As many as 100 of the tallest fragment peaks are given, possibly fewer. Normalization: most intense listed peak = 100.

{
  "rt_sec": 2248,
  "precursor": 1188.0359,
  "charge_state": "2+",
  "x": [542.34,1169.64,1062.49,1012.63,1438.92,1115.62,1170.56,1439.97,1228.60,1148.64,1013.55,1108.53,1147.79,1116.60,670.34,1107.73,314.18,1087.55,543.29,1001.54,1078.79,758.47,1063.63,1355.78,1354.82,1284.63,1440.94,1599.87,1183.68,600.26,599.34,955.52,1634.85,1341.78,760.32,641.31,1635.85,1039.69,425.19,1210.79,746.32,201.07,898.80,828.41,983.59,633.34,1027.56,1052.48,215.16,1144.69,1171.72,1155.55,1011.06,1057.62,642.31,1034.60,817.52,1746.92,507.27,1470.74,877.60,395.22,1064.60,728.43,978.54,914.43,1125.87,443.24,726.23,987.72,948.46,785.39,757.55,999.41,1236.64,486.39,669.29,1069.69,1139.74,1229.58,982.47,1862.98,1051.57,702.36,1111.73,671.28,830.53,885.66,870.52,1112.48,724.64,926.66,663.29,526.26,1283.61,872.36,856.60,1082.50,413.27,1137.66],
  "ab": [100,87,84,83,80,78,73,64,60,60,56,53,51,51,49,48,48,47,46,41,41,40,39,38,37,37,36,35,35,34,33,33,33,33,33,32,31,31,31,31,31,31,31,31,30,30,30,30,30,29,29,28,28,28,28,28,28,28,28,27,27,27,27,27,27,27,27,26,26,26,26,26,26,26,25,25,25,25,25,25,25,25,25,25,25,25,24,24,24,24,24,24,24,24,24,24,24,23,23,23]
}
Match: ELEAADM[+15.9949]EEILNSEDAGFFTK (very high, 98%)
Modified residues: oxidation on M7
Molecular formula: C102H155N23O40S
Theoretical neutral mass: 2374.0522 Da
Intensity explained: 25%
Cleavages seen: 14 of 20
Precursor neutral mass: 2374.057 Da
Residues the ladder does not order: E1-A4, A5-D6, F19-K21
Interpreted peaks:
- 395.22: y3
- 542.34: y4
- 599.34: y5
- 670.34: y6
- 785.39: y7
- 914.43: y8
- 1001.54: y9
- 1115.62: y10
- 1228.60: y11
- 1341.78: y12
- 1470.74: y13
- 1599.87: y14
- 1746.92: y15
- 443.24: b4
- 1034.60: b9
- 425.19: b4-H2O
- 758.47: b7-H2O
- 215.16: a2
- 486.39: a5
- 543.29: y4 iso1
- 671.28: y6 iso1
- 1116.60: y10 iso1
- 1229.58: y11 iso1

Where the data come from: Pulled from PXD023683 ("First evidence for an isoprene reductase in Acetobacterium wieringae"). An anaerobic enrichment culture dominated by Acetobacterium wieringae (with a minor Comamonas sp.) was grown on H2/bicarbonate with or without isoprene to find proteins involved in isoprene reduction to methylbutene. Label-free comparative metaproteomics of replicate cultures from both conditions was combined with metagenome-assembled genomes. Conditions of this sample: organism: enrichment culture (Acetobacterium wieringae and Comamonas sp.); material: cells; medium: H2/bicarbonate minimal medium; treatment: no isoprene; time: 10 days. Proteins were subjected to digestion with trypsin. MS2 spectra: HCD, acquired on Orbitrap Fusion Lumos. Fragment m/z values are accurate only to about 0.5.